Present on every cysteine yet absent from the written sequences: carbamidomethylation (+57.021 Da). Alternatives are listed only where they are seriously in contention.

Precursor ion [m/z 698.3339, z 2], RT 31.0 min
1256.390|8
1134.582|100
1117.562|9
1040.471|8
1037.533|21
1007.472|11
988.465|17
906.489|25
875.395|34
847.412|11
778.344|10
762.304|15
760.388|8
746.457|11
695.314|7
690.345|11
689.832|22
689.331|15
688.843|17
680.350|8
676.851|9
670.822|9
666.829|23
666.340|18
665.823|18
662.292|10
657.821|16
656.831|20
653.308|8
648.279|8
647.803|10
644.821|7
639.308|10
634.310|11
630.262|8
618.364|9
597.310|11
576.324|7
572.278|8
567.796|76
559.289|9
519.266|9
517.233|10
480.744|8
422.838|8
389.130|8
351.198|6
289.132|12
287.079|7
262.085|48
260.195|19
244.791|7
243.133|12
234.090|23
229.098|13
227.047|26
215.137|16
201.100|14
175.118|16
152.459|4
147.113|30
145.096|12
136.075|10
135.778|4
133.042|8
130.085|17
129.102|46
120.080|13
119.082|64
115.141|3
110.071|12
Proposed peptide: TCPMCKMNILK
How sure: 0.99
PTMs: only the fixed ones | Formula: C57H102N16O16S4 | Theoretical neutral mass: 1394.6543 Da | Explained intensity: 45% | Measured neutral mass: 1394.653 Da | Residues whose order the peaks leave open: M7-I9
Matched peaks:
- 147.113: y1
- 260.195: y2
- 618.364: y5
- 746.457: y6
- 906.489: y7
- 1037.533: y8
- 519.266: y8^2
- 1134.582: y9
- 567.796: y9^2
- 647.803: y10^2
- 262.085: b2
- 129.102: y1-H2O
- 130.085: y1-NH3
- 1117.562: y9-NH3
- 234.090: a2
- 689.331: parent-H2O^2
- 389.130: internal-CPM
- 762.304: internal-PMCKMN
- 133.042: imm(C(cam))
- 689.832: parent-H2O^2 13C

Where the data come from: Conditions of this sample: run type: standard. The fragments were produced by HCD. Material: synthetic peptides.